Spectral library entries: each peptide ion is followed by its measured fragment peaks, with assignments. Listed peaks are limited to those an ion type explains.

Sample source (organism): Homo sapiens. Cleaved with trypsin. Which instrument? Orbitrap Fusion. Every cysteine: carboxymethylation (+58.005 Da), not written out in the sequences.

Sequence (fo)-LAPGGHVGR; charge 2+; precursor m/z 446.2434
110.07 : 4 [immonium H],
158.09 : 3 [y_1-NH3],
175.12 : 24 [y_1],
195.11 : 9 [b_2-H2O],
212.10 : 4 [internal-PGG],
213.12 : 3 [b_2],
232.14 : 9 [y_2],
234.64 : 5 [y_4^2],
252.11 : 2 [internal-GGH],
263.15 : 7 [y_5^2],
291.66 : 14 [y_6^2],
331.21 : 9 [y_3],
340.19 : 100 [y_7^2],
349.16 : 6 [internal-PGGH],
351.18 : 3 [internal-GGHV],
375.71 : 2 [y_8^2],
448.23 : 5 [internal-PGGHV],
468.27 : 7 [y_4],
525.29 : 16 [y_5],
565.29 : 2 [y_6-NH3],
582.32 : 62 [y_6],
662.35 : 4 [y_7-NH3],
679.37 : 58 [y_7]
Confidence: probable, 85%